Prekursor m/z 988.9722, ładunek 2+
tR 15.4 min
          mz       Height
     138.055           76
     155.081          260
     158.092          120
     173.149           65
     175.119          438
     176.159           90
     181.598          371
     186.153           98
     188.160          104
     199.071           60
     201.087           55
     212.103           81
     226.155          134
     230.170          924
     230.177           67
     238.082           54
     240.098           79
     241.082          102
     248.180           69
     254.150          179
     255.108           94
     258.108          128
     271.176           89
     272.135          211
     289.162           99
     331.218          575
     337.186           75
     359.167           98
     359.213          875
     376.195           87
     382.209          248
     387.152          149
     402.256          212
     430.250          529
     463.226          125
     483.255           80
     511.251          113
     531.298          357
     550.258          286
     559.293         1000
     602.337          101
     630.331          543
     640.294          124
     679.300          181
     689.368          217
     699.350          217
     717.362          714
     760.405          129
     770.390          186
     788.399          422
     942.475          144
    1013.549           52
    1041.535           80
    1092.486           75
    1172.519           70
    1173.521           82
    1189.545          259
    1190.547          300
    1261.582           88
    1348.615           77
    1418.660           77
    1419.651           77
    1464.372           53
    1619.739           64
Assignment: [TMT6plex]-EAEASAPGVQEESSSNR
Match probability: 99%
Chemical formula: C76[13C]4H130N23[15N]O34 | Monoisotopic mass: 1975.9286 Da | Error: +0.6 ppm | Explained intensity: 84% | Protein match: PHD finger protein 24 (Phf24, A0A8I6GMB9) | Protein's organism: Rattus norvegicus | Order taken from the database: Q10-E11
Fragment assignments: internal PG at 155.08, y1-17 at 158.09, y1 at 175.12, internal AE at 201.09, intact tag at 230.17, internal QE-18 at 240.10, internal PGV at 254.15, internal QE at 258.11, y2-17 at 272.14, y2 at 289.16, a1 at 331.22, y3-17 at 359.17, b1 at 359.21, y3 at 376.20, internal PGVQ at 382.21, internal QEE at 387.15, a2 at 402.26, b2 at 430.25, y4 at 463.23, internal PGVQE at 511.25, a3 at 531.30, y5 at 550.26, b3 at 559.29, a4 at 602.34, b4 at 630.33, internal PGVQEE at 640.29, y6 at 679.30, a5 at 689.37, b5-18 at 699.35, b5 at 717.36, a6 at 760.41, b6-18 at 770.39, b6 at 788.40, b8 at 942.48, a9 at 1013.55, b9 at 1041.54, y10 at 1092.49, y11-17 at 1172.52, y11-17 M+1 at 1173.52, y11 at 1189.55, y11 M+1 at 1190.55, y14 at 1418.66

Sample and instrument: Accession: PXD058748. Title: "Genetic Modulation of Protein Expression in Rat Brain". The sample material stems from Rattus norvegicus. The proteins underwent trypsin digestion. Fragmentation was carried out by HCD, with Orbitrap Fusion as the instrument.